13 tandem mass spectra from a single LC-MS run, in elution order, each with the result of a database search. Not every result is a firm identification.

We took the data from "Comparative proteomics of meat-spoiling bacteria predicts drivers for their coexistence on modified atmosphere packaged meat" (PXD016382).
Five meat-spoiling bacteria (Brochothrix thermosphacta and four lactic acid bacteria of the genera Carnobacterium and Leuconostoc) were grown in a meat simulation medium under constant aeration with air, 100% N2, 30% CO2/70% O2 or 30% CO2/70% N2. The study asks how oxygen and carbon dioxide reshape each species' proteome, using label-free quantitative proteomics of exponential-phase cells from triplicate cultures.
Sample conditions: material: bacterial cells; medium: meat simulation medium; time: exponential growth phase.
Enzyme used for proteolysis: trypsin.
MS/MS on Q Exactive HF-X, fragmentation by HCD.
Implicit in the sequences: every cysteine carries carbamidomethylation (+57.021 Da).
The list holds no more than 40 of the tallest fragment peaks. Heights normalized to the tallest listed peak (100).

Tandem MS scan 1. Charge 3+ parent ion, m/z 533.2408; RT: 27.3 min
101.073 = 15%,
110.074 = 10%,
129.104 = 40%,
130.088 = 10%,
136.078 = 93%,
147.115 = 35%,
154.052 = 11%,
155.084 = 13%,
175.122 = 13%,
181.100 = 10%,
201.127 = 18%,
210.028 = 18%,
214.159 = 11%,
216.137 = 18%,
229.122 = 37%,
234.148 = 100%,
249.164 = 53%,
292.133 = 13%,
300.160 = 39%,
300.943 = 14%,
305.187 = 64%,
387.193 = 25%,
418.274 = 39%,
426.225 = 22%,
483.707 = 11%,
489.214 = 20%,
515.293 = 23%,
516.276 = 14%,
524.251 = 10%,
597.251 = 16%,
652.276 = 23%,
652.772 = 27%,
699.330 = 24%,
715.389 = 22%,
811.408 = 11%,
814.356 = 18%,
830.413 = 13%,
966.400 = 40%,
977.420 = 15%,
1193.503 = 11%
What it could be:
- IYQSEYDSADHNR [very strong]
Cleavages seen: 6 of 12; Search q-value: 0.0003; Stretches of unproven order: I1-Q3, S4-E5, S8-D10, H11-N12
Fragment annotation: 175.122: y1, 426.225: y3, 699.330: y6, 814.356: y7, 977.420: y8, 489.214: y8(2+), 1193.503: y10, 597.251: y10(2+), 652.276: y11-H2O(2+), 652.772: y11-NH3(2+), 249.164: a2, 101.073: imm. Q, 110.074: imm. H, 136.078: imm. Y

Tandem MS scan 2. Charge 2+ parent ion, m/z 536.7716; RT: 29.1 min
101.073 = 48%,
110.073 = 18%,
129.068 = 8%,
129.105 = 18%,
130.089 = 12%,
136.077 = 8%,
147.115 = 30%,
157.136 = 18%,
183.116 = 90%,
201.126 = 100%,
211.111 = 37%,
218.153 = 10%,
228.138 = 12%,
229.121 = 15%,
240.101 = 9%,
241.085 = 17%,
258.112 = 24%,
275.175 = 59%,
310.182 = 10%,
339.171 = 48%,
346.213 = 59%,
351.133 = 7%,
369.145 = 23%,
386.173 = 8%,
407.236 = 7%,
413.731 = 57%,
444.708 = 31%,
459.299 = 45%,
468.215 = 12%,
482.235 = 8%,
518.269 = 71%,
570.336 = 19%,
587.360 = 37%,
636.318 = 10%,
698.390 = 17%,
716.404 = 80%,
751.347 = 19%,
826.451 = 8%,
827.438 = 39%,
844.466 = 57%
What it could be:
- ALHDAQFRD [strong]
Cleavages seen: 3 of 8; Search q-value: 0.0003; Stretches of unproven order: A1-L2, D4-Q6, F7-D9
Fragment annotation: 751.347: y6, 444.708: y7(2+), 636.318: b6, 157.136: a2, 110.073: imm. H

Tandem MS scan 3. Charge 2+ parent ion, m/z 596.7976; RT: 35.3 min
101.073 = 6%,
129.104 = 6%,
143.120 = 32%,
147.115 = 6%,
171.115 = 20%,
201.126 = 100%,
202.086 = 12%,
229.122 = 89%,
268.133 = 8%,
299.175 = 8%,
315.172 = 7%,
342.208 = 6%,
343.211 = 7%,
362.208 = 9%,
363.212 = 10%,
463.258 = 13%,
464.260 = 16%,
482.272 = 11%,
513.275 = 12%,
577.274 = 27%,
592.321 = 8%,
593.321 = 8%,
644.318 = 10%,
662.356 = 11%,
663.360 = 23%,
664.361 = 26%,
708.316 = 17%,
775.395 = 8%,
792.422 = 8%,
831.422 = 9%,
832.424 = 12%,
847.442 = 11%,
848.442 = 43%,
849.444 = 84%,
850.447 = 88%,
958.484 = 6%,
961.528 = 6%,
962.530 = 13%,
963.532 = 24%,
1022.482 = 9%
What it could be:
- AVSNIMPEGM(ox)K [strong]
Cleavages seen: 4 of 10; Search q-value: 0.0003; Stretches of unproven order: A1-V2, S3-I5, P7-M10
Fragment annotation: 147.115: y1, 577.274: y5, 708.316: y6, 1022.482: y9, 171.115: b2, 129.104: y1-H2O, 513.275: y5-CH4SO, 644.318: y6-CH4SO, 958.484: y9-CH4SO, 143.120: a2

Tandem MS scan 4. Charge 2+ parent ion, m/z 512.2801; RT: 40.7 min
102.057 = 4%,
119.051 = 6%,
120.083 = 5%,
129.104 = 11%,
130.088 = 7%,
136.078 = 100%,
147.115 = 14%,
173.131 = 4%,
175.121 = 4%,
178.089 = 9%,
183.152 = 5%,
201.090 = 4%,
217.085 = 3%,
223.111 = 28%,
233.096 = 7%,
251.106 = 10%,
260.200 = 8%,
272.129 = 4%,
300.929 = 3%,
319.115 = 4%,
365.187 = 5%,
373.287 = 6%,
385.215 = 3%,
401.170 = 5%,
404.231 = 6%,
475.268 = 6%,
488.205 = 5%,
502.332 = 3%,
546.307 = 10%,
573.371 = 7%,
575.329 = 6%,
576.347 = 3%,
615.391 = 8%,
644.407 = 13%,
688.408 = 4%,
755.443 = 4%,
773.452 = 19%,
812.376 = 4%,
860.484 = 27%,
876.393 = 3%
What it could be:
- YSEAAEILK [very strong]
Cleavages seen: 8 of 8; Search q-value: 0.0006; Stretches of unproven order: none
Fragment annotation: 147.115: y1, 260.200: y2, 373.287: y3, 502.332: y4, 573.371: y5, 644.407: y6, 773.452: y7, 860.484: y8, 251.106: b2, 129.104: y1-H2O, 130.088: y1-NH3, 755.443: y7-H2O, 233.096: b2-H2O, 223.111: a2, 201.090: int EA, 217.085: int SE, 272.129: int EAA, 385.215: int AAEI, 401.170: int EAAE, 102.057: imm. E, 136.078: imm. Y

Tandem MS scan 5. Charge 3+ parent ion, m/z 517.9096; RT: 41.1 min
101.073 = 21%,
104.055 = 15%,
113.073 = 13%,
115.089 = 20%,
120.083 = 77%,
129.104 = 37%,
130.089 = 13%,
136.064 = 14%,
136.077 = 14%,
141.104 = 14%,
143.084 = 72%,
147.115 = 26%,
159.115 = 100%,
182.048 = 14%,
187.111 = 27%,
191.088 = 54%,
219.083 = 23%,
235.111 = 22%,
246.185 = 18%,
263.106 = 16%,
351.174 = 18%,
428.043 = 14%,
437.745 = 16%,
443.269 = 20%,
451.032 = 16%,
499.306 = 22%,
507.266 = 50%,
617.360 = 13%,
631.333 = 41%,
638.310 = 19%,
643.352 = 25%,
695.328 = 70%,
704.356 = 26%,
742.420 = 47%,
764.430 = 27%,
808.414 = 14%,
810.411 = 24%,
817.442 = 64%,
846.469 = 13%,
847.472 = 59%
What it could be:
- DM(ox)FDVYHEPINR [weak]
Fragment annotation: 499.306: y4, 104.055: imm. M, 120.083: imm. F, 136.077: imm. Y

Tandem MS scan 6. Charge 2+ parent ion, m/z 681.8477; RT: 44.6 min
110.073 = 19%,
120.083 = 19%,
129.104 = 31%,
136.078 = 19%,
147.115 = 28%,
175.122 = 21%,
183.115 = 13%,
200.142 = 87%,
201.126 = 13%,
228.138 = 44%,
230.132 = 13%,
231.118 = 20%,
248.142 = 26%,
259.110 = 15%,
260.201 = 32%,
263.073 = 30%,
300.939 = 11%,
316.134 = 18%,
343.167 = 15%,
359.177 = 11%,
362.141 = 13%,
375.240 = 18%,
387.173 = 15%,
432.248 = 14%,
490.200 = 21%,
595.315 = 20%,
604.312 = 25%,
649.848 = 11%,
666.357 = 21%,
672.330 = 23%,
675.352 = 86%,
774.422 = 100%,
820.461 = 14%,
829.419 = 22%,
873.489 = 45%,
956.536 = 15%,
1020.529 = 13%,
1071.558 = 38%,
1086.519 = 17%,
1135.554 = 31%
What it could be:
- NLDM(ox)VVANDISR [very strong]
Cleavages seen: 8 of 11; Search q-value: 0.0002; Stretches of unproven order: N1-L2, N8-D9, I10-S11
Fragment annotation: 175.122: y1, 375.240: y3, 604.312: y5, 675.352: y6, 774.422: y7, 873.489: y8, 1020.529: y9, 1135.554: y10, 228.138: b2, 343.167: b3, 490.200: b4, 956.536: y9-CH4SO, 1071.558: y10-CH4SO, 200.142: a2, 649.848: parent-CH4SO(2+), 183.115: int IS-H2O, 201.126: int IS, 263.073: int DM(ox), 362.141: int DM(ox)V

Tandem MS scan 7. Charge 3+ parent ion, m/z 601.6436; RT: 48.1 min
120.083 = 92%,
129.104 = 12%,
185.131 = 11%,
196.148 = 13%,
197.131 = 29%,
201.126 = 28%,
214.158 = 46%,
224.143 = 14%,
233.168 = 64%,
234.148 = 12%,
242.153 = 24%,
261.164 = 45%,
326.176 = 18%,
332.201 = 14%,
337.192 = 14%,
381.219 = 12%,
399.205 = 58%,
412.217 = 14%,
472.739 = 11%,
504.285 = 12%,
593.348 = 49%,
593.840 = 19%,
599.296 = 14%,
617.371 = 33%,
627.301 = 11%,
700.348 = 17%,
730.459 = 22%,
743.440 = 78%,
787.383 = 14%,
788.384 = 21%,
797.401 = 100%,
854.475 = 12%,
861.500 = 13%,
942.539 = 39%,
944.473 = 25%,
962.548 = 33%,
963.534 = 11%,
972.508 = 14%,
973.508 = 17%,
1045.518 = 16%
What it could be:
- QLGMTNLTFPTAEHSR [strong]
Cleavages seen: 6 of 15; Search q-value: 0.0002; Stretches of unproven order: Q1-L2, G3-L7, A12-R16
Fragment annotation: 599.296: y5, 700.348: y6, 797.401: y7, 399.205: y7(2+), 944.473: y8, 472.739: y8(2+), 1045.518: y9, 242.153: b2, 224.143: b2-H2O, 627.301: b6-H2O, 214.158: a2, 120.083: imm. F
Another precursor seems to contribute: QLTMIINGVSK, 2+, precursor 602.35. Ions: 234.148: y2, 504.285: y5, 617.371: y6, 730.459: y7, 861.500: y8, 962.548: y9

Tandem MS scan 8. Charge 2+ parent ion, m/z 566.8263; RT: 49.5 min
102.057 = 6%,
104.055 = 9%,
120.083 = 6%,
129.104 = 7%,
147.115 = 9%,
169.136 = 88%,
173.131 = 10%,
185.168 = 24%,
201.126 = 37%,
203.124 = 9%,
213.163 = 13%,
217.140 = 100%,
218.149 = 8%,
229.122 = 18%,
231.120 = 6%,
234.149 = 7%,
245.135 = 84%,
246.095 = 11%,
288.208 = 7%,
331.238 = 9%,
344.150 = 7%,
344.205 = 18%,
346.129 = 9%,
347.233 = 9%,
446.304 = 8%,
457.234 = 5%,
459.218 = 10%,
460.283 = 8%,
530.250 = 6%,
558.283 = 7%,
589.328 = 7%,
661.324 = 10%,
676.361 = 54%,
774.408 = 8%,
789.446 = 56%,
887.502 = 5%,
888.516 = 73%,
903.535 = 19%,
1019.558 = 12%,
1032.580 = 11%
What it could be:
- LMVISEELAK [very strong]
Cleavages seen: 8 of 9; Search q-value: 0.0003; Stretches of unproven order: L8-A9
Fragment annotation: 147.115: y1, 331.238: y3, 460.283: y4, 589.328: y5, 676.361: y6, 789.446: y7, 888.516: y8, 1019.558: y9, 245.135: b2, 344.205: b3, 129.104: y1-H2O, 201.126: y2-NH3, 217.140: a2, 185.168: int VI-CO, 203.124: int MV-CO, 213.163: int VI, 231.120: int MV, 346.129: int SEE, 459.218: int ISEE, 102.057: imm. E, 104.055: imm. M

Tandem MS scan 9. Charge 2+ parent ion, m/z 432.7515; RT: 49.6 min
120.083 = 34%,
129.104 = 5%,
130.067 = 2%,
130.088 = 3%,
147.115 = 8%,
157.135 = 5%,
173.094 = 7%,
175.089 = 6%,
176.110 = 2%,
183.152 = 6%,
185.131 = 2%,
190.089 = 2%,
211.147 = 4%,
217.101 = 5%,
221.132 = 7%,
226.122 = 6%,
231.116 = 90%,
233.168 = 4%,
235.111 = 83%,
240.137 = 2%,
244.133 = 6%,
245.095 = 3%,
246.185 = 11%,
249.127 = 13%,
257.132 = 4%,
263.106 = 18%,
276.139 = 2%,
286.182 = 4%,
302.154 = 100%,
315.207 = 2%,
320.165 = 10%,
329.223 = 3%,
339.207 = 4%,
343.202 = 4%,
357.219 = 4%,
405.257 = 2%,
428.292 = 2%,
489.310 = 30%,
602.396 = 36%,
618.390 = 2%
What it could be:
- DFLGSVVK [strong]
Cleavages seen: 4 of 7; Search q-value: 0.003; Stretches of unproven order: D1-F2, G4-V6
Fragment annotation: 147.115: y1, 246.185: y2, 489.310: y5, 602.396: y6, 263.106: b2, 129.104: y1-H2O, 130.088: y1-NH3, 245.095: b2-H2O, 235.111: a2, 226.122: int GSV-H2O, 244.133: int GSV, 286.182: int SVV, 343.202: int GSVV, 357.219: int LGSV, 120.083: imm. F

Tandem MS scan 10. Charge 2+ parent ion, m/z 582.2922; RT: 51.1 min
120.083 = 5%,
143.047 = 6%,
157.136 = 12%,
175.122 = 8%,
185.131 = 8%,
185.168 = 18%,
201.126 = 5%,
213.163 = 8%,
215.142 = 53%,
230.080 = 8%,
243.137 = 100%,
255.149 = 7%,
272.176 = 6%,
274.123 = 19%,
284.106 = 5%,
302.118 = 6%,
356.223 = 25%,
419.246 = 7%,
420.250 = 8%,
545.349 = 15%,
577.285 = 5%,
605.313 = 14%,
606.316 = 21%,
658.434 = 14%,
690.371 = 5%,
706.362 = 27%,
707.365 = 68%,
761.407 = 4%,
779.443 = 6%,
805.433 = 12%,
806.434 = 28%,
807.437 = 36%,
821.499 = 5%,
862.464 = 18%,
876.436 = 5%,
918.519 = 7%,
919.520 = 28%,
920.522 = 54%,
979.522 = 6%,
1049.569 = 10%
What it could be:
- DWGSTLDEIK [weak]
Fragment annotation: 805.433: y7, 862.464: y8, 302.118: b2, 284.106: b2-H2O, 274.123: a2

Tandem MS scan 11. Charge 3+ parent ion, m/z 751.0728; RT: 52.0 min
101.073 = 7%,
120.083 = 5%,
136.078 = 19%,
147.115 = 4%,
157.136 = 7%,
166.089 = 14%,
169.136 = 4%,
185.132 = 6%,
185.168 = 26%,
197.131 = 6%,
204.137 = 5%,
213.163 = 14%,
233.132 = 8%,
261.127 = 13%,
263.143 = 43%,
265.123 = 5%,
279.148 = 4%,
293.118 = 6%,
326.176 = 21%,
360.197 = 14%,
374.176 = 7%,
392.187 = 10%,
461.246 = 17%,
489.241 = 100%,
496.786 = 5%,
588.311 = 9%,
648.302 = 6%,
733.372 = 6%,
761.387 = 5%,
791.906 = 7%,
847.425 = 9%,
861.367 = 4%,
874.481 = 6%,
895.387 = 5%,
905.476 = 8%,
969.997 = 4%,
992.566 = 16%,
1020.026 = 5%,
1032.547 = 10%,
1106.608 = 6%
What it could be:
- VLYENGDLQLNPGDHLGLVGK [strong]
Cleavages seen: 5 of 20; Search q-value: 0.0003; Stretches of unproven order: V1-L2, Y3-L10, P12-V19
Fragment annotation: 147.115: y1, 204.137: y2, 992.566: y10, 496.786: y10(2+), 1106.608: y11, 1020.026: y19(2+), 213.163: b2, 185.168: a2, 101.073: imm. Q, 136.078: imm. Y
Another precursor seems to contribute: LAQEVQGNEHISALIESEQR, 3+, precursor 751.06. Ions: 185.132: b2, 648.302: y5, 761.387: y6, 874.481: y7, 1032.547: y9

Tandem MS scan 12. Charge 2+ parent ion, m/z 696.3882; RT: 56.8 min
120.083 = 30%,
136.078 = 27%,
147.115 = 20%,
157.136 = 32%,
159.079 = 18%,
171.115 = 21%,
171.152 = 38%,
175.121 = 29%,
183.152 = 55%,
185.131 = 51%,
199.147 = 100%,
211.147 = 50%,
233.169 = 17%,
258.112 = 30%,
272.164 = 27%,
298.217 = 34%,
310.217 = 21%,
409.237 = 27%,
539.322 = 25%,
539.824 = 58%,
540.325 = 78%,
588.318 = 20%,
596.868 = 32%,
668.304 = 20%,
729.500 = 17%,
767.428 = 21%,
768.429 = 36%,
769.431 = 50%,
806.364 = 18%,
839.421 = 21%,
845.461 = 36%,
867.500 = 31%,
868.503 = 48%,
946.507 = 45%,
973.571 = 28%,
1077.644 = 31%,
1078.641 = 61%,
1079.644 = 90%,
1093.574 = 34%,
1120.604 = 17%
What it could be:
- SALM(ox)DEGVISLLK [strong]
Cleavages seen: 5 of 12; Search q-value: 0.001; Stretches of unproven order: S1-A2, D5-E6, G7-L12
Fragment annotation: 147.115: y1, 729.500: y7, 973.571: y9, 1120.604: y10, 159.079: b2, 272.164: b3
Another precursor seems to contribute: ALLFTGSIADNLR, 2+, precursor 695.90. Ions: 175.121: y1, 185.131: b2, 298.217: b3, 588.318: y5, 845.461: y8, 946.507: y9, 1093.574: y10

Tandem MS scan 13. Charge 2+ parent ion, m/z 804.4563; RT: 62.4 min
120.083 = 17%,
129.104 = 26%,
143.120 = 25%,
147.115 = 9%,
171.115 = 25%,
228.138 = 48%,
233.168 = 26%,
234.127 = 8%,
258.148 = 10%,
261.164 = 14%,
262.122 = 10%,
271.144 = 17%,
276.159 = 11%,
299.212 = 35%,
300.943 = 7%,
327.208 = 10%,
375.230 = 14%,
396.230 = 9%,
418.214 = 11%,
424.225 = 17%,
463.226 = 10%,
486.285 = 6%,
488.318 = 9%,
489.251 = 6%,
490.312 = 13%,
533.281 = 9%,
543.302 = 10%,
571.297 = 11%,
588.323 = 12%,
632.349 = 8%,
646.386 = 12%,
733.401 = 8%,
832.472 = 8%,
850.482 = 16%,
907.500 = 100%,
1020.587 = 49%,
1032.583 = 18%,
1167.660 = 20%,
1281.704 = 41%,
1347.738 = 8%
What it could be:
- AVGVNFIGGFSALVEK [very strong]
Cleavages seen: 12 of 15; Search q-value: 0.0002; Stretches of unproven order: A1-V2, G9-F10, S11-A12
Fragment annotation: 147.115: y1, 276.159: y2, 375.230: y3, 488.318: y4, 646.386: y6, 850.482: y8, 907.500: y9, 1020.587: y10, 1167.660: y11, 1281.704: y12, 171.115: b2, 228.138: b3, 327.208: b4, 588.323: b6, 129.104: y1-H2O, 258.148: y2-H2O, 832.472: y8-H2O, 632.349: y12-H2O(2+), 424.225: b5-NH3, 571.297: b6-NH3, 143.120: a2, 299.212: a4, 234.127: int NF-CO, 262.122: int NF, 271.144: int GVN, 418.214: int GVNF, 120.083: imm. F
Another precursor seems to contribute: FLSDISLVDQPFVK, 2+, precursor 804.45. Ions: 261.164: b2, 463.226: b4, 490.312: y4, 733.401: y6, 1032.583: y9, 1347.738: y12